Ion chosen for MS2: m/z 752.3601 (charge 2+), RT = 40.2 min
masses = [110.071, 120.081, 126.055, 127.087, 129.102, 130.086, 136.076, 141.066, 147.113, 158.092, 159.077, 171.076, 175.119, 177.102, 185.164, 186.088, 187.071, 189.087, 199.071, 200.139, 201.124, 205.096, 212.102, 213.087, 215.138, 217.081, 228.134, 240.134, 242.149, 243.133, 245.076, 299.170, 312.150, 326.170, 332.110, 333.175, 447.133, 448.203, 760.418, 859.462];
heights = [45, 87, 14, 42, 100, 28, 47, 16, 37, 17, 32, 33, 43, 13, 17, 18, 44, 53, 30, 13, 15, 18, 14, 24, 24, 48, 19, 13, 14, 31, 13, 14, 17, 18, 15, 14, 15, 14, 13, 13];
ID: SEDDVVIANLDADK
P(correct): 99%
Calculated monoisotopic mass: 1502.7100 Da; Precursor error: -2.9 ppm; Explained intensity: 35%; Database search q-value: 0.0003; Measured neutral mass: 1502.706 Da
Peaks accounted for: {"y1-H2O": 129.102, "a2": 189.087, "b2": 217.081, "y1": 147.113, "b2-H2O": 199.071, "y1-NH3": 130.086, "b4": 447.133, "b3": 332.110, "internal IAN": 299.170, "y4": 448.203, "y3": 333.175, "y8": 859.462}

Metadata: Proteins were proteolysed with trypsin. Fragmentation was done with HCD.